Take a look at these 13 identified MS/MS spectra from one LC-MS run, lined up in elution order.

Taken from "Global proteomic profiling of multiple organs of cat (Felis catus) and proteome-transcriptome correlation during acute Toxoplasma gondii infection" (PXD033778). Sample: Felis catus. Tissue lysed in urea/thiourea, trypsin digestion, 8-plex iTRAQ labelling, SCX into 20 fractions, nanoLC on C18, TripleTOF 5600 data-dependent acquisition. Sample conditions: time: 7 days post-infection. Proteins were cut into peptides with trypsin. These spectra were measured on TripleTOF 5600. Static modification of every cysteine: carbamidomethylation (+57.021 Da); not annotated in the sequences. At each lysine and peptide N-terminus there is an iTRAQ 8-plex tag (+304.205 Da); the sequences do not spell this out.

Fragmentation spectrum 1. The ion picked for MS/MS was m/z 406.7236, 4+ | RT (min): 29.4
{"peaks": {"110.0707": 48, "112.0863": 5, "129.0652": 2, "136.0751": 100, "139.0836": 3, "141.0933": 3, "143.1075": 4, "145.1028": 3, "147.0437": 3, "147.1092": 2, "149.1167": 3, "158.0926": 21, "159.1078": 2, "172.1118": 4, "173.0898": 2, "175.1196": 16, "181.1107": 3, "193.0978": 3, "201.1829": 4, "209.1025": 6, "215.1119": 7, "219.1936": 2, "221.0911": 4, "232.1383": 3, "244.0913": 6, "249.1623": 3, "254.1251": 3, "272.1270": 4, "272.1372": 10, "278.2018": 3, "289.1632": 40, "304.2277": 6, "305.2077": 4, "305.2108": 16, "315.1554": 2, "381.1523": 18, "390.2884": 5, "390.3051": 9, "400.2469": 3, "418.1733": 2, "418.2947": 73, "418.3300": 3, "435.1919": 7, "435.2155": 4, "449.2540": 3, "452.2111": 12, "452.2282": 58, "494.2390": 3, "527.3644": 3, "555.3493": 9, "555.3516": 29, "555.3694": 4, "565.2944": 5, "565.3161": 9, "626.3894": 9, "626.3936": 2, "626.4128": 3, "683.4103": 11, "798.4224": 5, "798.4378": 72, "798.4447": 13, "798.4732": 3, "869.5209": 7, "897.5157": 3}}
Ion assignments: 110.0707: imm. H | 112.0863: imm. R-NH3 | 129.0652: int. AG | 136.0751: imm. Y | 158.0926: y1-NH3 | 175.1196: y1 | 181.1107: int. HA-CO | 193.0978: int. YG-CO | 209.1025: int. HA | 215.1119: y2-NH3 | 221.0911: int. YG | 232.1383: y2 | 272.1372: y3-NH3 | 289.1632: y3 | 305.2108: tag ion | 390.3051: a1 | 418.2947: b1 | 435.1919: y4-NH3 | 452.2282: y4 | 527.3644: a2 | 555.3516: b2 | 565.3161: y5 | 626.3936: b3 | 683.4103: b4
Peptide matches:
1. IHAGNVYLYGGR - secure
Modifications: only the fixed ones
Observed mass: 1622.865 Da

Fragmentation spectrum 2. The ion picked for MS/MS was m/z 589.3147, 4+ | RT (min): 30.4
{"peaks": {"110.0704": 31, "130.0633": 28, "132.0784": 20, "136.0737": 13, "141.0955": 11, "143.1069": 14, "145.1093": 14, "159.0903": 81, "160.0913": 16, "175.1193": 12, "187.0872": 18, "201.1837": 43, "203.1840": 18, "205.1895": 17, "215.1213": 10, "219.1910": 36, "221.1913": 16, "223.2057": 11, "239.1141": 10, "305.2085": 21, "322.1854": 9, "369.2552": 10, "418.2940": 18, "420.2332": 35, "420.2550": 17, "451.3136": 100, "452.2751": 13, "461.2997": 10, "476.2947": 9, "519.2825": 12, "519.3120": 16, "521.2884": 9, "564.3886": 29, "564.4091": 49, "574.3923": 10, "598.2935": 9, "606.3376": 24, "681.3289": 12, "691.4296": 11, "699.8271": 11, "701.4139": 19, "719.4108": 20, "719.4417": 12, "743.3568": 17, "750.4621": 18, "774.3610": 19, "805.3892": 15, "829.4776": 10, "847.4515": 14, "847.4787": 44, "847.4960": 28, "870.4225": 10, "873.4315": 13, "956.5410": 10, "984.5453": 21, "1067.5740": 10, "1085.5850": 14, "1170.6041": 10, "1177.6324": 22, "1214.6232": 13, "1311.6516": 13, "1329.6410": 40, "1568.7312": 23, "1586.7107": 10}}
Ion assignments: 110.0704: imm. H | 159.0903: imm. W | 239.1141: int. HT | 305.2085: tag ion | 420.2332: b1 | 451.3136: y1 | 519.3120: b2 | 564.4091: y2 | 606.3376: b3 | 691.4296: a4 | 701.4139: b4-H2O | 719.4108: b4 | 743.3568: b11-H2O++ | 829.4776: b5-H2O | 847.4787: b5 | 956.5410: a6 | 984.5453: b6 | 1067.5740: b7-H2O | 1085.5850: b7 | 1214.6232: b8 | 1311.6516: b9-H2O | 1329.6410: b9
Peptide matches:
1. DVSIQHTEDSSTWLK - secure
Modifications: only the fixed ones
Observed mass: 2353.230 Da

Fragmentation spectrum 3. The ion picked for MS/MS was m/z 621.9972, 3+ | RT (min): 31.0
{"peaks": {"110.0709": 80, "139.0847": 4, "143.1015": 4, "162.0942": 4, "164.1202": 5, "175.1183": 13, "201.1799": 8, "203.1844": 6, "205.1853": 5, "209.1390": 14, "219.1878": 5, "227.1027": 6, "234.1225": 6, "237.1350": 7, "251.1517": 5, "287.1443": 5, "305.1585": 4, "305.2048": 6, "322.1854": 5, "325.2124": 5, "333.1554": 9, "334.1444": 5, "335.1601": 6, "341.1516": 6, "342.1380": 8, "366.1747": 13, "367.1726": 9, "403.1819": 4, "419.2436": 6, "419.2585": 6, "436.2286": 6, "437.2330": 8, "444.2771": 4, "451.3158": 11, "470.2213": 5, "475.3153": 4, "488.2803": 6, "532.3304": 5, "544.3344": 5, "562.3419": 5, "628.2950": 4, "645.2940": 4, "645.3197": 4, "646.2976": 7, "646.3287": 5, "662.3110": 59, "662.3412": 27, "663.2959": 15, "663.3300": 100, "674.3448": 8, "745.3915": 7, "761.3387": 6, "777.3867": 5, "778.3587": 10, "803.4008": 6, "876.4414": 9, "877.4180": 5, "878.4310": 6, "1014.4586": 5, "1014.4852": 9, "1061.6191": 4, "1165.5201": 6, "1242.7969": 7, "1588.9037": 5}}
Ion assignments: 175.1183: y1 | 488.2803: y4 | 674.3448: y6
Peptide matches:
1. RWELTAEGEEIAR - probable
Modifications: only the fixed ones
Observed mass: 1862.970 Da

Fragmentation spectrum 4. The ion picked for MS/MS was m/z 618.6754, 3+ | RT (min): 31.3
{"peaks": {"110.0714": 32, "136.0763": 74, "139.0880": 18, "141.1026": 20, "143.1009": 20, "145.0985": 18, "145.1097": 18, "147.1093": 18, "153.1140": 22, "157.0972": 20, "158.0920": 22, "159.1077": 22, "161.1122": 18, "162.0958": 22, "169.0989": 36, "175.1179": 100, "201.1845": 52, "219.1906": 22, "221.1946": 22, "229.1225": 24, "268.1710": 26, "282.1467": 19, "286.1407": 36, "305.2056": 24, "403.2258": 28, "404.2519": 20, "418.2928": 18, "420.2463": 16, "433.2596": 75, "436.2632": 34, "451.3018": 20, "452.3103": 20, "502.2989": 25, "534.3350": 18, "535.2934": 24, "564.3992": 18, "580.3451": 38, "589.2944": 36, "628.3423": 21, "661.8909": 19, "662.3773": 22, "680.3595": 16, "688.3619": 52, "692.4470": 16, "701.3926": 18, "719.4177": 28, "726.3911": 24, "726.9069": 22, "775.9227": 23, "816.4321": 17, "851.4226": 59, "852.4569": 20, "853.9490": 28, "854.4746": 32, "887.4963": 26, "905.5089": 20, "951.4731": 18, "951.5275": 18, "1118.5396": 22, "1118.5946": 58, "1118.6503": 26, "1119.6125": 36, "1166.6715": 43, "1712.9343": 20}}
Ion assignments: 136.0763: imm. Y | 158.0920: y1-NH3 | 175.1179: y1 | 286.1407: y5-H2O++ | 403.2258: y3 | 502.2989: b6++ | 580.3451: b2 | 589.2944: y5 | 661.8909: b9++ | 688.3619: y6 | 719.4177: b3-NH3 | 726.3911: b10++ | 775.9227: b11++ | 851.4226: y7 | 887.4963: b5-NH3 | 1118.5946: y10 | 1166.6715: b7
Peptide matches:
1. QFRPAVYVGEVER - secure
Modifications: only the fixed ones
Observed mass: 1853.004 Da

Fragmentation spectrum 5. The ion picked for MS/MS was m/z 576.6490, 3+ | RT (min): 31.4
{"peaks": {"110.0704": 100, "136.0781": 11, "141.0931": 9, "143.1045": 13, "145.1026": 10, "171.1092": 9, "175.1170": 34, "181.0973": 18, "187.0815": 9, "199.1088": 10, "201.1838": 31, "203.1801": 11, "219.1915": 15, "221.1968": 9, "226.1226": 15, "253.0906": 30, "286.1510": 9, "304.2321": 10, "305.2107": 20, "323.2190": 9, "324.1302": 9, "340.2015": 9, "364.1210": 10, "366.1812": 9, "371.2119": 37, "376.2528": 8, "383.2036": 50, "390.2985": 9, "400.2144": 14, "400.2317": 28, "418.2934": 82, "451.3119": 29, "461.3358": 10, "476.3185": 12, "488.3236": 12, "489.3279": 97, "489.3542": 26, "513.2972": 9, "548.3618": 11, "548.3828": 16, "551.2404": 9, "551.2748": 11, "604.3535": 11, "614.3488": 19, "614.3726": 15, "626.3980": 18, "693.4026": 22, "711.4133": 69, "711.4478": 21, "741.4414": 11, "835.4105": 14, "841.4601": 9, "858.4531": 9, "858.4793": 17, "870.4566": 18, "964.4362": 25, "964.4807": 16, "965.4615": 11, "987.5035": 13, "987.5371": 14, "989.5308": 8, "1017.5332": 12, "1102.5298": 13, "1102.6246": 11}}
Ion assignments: 110.0704: imm. H | 175.1170: y1 | 181.0973: int. PT-H2O | 199.1088: int. PT | 253.0906: int. HD | 286.1510: y2-NH3 | 305.2107: tag ion | 324.1302: int. AHD | 371.2119: b4++ | 383.2036: y3-NH3 | 390.2985: a1 | 400.2317: y3 | 418.2934: b1 | 461.3358: a2 | 489.3279: b2 | 614.3726: y5 | 626.3980: b3 | 693.4026: y6-H2O | 711.4133: y6 | 841.4601: y7-NH3 | 858.4793: y7 | 870.4566: b5 | 987.5371: y8 | 989.5308: a6 | 1017.5332: b6
Peptide matches:
1. LAHDEFPTLPQR - secure
Modifications: only the fixed ones
Observed mass: 1726.925 Da

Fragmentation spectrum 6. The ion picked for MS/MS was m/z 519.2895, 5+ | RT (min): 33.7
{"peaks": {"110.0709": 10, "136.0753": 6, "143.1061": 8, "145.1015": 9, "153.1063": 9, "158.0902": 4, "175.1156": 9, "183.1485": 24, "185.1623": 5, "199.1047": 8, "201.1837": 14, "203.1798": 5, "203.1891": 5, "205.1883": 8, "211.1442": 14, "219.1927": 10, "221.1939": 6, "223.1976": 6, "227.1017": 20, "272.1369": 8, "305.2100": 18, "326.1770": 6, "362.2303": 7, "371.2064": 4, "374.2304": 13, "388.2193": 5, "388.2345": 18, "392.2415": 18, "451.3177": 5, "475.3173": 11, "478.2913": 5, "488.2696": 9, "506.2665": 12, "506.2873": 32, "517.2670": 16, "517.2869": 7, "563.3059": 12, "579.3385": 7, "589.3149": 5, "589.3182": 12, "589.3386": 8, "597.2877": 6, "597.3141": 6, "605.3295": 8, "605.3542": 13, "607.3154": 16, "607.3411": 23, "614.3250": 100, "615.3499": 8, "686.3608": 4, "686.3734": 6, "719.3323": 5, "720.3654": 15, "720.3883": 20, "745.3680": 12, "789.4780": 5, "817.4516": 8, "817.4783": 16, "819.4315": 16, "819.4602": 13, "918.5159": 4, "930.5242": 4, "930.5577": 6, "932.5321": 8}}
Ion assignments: 158.0902: y1-NH3 | 175.1156: y1 | 183.1485: int. PI-CO | 211.1442: int. PI | 227.1017: int. PE | 272.1369: y2-NH3 | 305.2100: tag ion | 371.2064: y3-NH3 | 388.2345: y3 | 392.2415: b1 | 478.2913: a2 | 488.2696: b2-H2O | 506.2873: b2 | 517.2670: y4 | 579.3385: a3 | 589.3182: b3-H2O | 597.2877: y5-NH3 | 605.3542: int. DGK | 607.3411: b3 | 614.3250: y5 | 686.3734: b4-H2O | 720.3883: int. DGKD | 745.3680: y6 | 789.4780: a5 | 817.4783: b5 | 930.5577: b6
Peptide matches:
1. SNTPILVDGKDVMPEVNR - secure
Modifications: only the fixed ones
Observed mass: 2591.411 Da

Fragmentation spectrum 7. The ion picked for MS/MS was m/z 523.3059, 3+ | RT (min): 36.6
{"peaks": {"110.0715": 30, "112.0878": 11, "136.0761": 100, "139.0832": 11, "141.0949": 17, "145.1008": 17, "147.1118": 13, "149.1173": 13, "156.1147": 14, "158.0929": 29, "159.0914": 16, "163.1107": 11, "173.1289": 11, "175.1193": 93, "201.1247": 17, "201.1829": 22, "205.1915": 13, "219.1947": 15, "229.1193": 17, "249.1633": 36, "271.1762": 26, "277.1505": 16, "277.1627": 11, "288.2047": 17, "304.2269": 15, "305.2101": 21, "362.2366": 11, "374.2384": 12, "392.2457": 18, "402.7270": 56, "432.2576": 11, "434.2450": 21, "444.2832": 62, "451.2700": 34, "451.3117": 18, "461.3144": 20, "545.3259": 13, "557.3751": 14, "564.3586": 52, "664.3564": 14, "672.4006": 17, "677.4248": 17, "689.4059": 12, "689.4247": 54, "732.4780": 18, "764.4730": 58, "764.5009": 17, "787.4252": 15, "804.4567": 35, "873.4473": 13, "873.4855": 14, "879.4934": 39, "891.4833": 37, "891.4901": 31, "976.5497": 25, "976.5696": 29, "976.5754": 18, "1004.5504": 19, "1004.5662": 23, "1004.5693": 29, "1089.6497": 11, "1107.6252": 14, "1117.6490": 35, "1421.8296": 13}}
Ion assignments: 112.0878: imm. R-NH3 | 136.0761: imm. Y | 158.0929: y1-NH3 | 173.1289: int. SL-CO | 175.1193: y1 | 201.1247: int. SL | 229.1193: int. LD | 271.1762: y2-NH3 | 288.2047: y2 | 402.7270: b4++ | 434.2450: y3-NH3 | 451.2700: y3 | 461.3144: b1 | 557.3751: b2-NH3 | 564.3586: y4 | 672.4006: b3-NH3 | 677.4248: y5 | 689.4247: b3 | 764.4730: y6 | 787.4252: b4-NH3 | 804.4567: b4 | 873.4855: b5-H2O | 879.4934: y7 | 891.4833: b5 | 976.5754: a6 | 1004.5693: b6 | 1107.6252: y9 | 1117.6490: b7
Peptide matches:
1. RLDDSLLYLR - secure
Modifications: only the fixed ones
Observed mass: 1566.896 Da

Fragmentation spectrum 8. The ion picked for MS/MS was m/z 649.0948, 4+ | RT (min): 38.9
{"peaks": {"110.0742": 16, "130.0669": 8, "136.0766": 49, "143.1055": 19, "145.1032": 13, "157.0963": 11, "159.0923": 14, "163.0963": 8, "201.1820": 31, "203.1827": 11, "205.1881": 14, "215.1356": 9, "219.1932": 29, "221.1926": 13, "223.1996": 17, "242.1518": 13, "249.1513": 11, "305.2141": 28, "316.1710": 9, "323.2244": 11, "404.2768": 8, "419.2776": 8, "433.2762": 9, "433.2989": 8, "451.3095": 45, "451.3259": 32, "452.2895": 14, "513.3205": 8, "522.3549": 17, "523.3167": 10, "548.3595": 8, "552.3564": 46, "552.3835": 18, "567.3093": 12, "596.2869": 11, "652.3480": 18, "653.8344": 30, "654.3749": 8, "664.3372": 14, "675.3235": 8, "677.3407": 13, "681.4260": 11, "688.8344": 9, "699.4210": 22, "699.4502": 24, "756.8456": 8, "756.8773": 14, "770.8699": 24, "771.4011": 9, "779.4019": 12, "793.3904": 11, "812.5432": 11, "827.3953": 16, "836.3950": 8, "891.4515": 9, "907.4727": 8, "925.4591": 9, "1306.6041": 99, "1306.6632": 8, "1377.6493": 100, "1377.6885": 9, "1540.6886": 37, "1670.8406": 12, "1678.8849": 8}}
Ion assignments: 136.0766: imm. Y | 305.2141: tag ion | 433.2762: b1 | 451.3259: y1 | 552.3564: y2 | 677.3407: b3 | 681.4260: y3-H2O | 699.4210: y3 | 770.8699: b10++ | 827.3953: b11++ | 891.4515: b12++ | 1306.6041: b8 | 1377.6493: b9 | 1540.6886: b10
Peptide matches:
1. QEDRETQDAYLQLFTK - secure
Modifications: only the fixed ones
Observed mass: 2592.350 Da

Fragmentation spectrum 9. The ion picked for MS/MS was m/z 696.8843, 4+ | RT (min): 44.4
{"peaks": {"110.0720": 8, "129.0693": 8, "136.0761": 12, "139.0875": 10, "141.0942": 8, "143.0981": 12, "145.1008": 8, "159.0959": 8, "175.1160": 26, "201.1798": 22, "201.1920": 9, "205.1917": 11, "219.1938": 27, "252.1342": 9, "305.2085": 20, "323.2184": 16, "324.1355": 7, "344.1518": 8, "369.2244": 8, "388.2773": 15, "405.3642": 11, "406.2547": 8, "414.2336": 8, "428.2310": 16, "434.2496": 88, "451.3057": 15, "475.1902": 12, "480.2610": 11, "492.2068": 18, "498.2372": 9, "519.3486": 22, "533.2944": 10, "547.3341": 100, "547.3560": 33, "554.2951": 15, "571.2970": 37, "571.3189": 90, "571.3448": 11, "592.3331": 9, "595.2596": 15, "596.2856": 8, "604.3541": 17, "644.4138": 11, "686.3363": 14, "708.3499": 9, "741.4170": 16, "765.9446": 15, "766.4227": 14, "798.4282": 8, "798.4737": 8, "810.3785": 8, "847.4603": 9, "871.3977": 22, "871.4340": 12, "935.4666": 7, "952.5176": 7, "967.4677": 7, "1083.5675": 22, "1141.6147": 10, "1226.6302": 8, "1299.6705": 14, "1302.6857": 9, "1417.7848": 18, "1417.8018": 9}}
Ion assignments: 175.1160: y1 | 252.1342: int. PPG | 344.1518: y3-NH3 | 406.2547: a1 | 434.2496: b1 | 519.3486: a2 | 547.3341: b2 | 547.3560: int. NK | 554.2951: y5-NH3 | 571.3189: y5 | 686.3363: y6 | 765.9446: y11++ | 798.4737: b5 | 871.4340: y8 | 1141.6147: b8 | 1417.7848: y10
Peptide matches:
1. ELPPGVEDLLNKGQDPLADR - secure
Modifications: only the fixed ones
Observed mass: 2783.508 Da

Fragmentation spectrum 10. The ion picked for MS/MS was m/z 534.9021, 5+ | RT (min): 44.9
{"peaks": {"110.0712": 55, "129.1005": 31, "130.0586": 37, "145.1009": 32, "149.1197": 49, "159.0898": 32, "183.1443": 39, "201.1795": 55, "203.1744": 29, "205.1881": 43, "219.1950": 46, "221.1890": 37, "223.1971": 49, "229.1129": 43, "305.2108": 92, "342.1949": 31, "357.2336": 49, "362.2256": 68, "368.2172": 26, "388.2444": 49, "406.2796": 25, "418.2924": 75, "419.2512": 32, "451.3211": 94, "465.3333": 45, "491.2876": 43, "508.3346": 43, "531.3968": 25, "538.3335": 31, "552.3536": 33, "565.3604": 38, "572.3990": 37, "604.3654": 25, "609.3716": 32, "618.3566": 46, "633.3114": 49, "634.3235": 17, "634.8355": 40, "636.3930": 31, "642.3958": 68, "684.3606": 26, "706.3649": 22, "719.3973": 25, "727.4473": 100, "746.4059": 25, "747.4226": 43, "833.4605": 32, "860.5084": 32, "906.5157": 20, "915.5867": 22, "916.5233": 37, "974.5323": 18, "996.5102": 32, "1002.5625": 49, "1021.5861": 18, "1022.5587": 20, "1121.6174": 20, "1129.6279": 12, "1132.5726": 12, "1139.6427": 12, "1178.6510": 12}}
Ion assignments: 110.0712: imm. H | 305.2108: tag ion | 418.2924: b1 | 419.2512: y5++ | 451.3211: y1 | 508.3346: y2 | 634.8355: b9++ | 747.4226: b4 | 860.5084: b5 | 1002.5625: b7 | 1022.5587: b17-H2O++ | 1121.6174: b8-H2O | 1139.6427: b8
Peptide matches:
1. LEAELAAHEPAIQGVLDTGK - probable
Modifications: only the fixed ones
Observed mass: 2669.474 Da

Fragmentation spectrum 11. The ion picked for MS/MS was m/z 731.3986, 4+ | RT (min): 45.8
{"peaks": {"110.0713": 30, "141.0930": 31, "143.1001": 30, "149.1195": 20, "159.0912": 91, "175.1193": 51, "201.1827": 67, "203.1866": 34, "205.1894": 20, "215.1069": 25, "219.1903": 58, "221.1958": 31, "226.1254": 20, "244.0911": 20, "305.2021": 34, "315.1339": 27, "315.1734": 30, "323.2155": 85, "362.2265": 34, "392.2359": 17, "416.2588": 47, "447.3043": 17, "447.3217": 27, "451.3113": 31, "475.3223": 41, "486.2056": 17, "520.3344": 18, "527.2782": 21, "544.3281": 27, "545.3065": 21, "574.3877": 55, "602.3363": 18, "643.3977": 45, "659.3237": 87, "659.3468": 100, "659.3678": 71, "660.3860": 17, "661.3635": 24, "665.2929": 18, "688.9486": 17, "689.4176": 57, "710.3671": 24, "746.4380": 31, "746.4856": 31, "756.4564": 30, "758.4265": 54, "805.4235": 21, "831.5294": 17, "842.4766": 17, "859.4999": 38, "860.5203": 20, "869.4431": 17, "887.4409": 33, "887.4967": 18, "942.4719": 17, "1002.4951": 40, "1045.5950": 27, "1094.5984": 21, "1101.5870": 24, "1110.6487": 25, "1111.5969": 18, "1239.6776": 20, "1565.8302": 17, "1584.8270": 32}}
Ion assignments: 159.0912: imm. W | 175.1193: y1 | 416.2588: y3 | 544.3281: y4 | 602.3363: b5-H2O++ | 643.3977: y5 | 661.3635: y11-NH3++ | 1110.6487: y9 | 1239.6776: y10 | 1584.8270: b8
Peptide matches:
1. EKPEEESFVEPAWLVQLQR - probable
Modifications: only the fixed ones
Observed mass: 2921.565 Da

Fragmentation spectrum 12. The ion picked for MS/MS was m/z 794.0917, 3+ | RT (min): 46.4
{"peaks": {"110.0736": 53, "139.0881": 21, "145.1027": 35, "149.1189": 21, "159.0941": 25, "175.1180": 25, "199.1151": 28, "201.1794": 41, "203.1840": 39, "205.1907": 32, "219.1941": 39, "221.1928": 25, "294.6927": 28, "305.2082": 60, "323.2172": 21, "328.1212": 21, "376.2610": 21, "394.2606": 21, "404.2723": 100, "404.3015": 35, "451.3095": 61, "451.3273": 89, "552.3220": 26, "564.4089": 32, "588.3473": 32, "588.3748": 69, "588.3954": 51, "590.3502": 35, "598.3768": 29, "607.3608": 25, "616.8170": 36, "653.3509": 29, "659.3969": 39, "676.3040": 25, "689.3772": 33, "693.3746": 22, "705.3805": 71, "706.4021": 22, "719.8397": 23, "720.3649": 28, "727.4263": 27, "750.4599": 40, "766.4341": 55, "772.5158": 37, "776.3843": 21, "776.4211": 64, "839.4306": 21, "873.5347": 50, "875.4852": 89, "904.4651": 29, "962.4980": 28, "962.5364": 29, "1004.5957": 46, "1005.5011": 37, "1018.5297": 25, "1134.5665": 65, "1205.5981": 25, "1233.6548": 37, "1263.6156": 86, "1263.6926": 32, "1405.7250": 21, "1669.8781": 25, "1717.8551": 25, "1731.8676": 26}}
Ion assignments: 110.0736: imm. H | 159.0941: imm. W | 294.6927: y2++ | 404.2723: b1 | 451.3095: y1 | 588.3748: y2 | 590.3502: b2 | 705.3805: b3 | 776.4211: b4 | 873.5347: y5 | 875.4852: b5 | 962.5364: b6 | 1004.5957: y6 | 1134.5665: b8 | 1263.6156: b9
Peptide matches:
1. VWDAVSGDELMTLAHK - secure
Modifications: only the fixed ones
Observed mass: 2379.253 Da

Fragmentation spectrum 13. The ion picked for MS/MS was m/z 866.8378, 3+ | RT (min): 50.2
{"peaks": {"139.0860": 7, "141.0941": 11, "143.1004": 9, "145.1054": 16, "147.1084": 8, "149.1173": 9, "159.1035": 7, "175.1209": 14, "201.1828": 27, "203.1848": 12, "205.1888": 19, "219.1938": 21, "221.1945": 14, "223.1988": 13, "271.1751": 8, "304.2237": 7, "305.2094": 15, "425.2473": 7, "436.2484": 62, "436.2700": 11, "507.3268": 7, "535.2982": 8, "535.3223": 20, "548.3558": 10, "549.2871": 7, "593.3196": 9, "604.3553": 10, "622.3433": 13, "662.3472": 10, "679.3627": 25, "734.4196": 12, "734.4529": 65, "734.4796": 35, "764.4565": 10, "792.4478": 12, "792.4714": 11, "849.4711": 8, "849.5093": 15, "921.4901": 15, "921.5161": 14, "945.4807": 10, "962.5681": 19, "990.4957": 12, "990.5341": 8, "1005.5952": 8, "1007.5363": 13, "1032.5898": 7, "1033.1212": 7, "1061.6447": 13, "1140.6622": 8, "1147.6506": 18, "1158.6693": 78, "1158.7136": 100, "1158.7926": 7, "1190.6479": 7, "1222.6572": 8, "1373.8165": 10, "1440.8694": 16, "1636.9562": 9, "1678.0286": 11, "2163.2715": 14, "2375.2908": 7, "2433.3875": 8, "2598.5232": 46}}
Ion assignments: 175.1209: y1 | 271.1751: y2-NH3 | 305.2094: tag ion | 425.2473: y7++ | 436.2484: b1 | 507.3268: a2 | 535.3223: b2 | 548.3558: y4 | 622.3433: b3 | 679.3627: b4 | 734.4529: y6 | 792.4478: b5 | 849.4711: y7 | 921.4901: b6 | 962.5681: y8 | 990.5341: b7-H2O | 1032.5898: y16++ | 1061.6447: y9 | 1140.6622: y10-H2O | 1147.6506: b16-NH3++ | 1158.6693: y10 | 1636.9562: b10 | 1678.0286: y12 | 2163.2715: y17 | 2598.5232: p
Peptide matches:
1. MVSGLESKPVLDSVLFLR - secure
Modifications: only the fixed ones
Observed mass: 2597.492 Da